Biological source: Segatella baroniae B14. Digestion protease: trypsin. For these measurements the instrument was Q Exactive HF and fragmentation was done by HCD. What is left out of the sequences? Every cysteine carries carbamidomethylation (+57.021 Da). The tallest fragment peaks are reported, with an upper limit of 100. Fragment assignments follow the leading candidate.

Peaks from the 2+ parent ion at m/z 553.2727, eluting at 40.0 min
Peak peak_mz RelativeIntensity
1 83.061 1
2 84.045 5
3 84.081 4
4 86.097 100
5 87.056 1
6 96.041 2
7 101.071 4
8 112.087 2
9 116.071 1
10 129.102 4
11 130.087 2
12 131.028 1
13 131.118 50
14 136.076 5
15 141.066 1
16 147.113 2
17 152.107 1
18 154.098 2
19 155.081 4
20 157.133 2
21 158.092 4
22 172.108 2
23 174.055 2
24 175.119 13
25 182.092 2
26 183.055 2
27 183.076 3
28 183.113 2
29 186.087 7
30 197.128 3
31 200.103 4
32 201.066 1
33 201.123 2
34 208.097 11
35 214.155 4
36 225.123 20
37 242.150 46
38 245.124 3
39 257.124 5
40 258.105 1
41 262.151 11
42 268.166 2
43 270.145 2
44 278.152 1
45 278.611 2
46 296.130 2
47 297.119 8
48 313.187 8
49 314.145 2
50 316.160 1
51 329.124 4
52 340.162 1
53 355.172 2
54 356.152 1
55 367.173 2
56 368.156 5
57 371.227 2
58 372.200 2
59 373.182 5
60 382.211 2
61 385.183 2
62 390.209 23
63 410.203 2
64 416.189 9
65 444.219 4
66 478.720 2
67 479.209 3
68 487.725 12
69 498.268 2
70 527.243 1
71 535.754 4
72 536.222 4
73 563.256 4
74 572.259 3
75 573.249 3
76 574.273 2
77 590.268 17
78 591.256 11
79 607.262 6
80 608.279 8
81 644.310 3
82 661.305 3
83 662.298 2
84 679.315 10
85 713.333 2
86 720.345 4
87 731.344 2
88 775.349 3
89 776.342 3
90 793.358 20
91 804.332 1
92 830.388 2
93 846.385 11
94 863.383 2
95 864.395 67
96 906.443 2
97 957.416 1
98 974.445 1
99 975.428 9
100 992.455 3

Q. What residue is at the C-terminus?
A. It is arginine (R).

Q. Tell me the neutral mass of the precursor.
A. The value is 1104.531 Da, the product of (m/z − 1.00728) and 2.

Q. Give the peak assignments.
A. y1 175.119, y2 262.151, y3 390.209, y4 608.279, y5 679.315, y5++ 340.162, y6 793.358, y7 864.395, y8 992.455, b2 242.150, b3 313.187, b5 498.268, y1-NH3 158.092, y2-NH3 245.124, y3-H2O 372.200, y3-NH3 373.182, y4-H2O 590.268, y4-NH3 591.256, y4-NH3++ 296.130, y5-H2O 661.305, y6-H2O 775.349, y7-H2O 846.385, y8-H2O 974.445, y8-NH3 975.428, y8-H2O++ 487.725, b2-NH3 225.123, b4-NH3 410.203, a2 214.155, internal QA-CO 172.108, internal AN 186.087, internal QA 200.103, internal ANA 257.124, internal QAN 314.145, internal QANA 385.183, immonium Q-NH3 84.045, immonium L/I 86.097, immonium N 87.056, immonium Q 101.071, immonium R-NH3 112.087

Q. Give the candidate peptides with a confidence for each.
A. LQANAW[Dioxidation]QSR (confidence 90%)

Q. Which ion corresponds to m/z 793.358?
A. At m/z 793.358 the ion is y6, which denotes the last 6 residues (NAWQSR), charge 1+.

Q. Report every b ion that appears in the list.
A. b2, b3 and b5.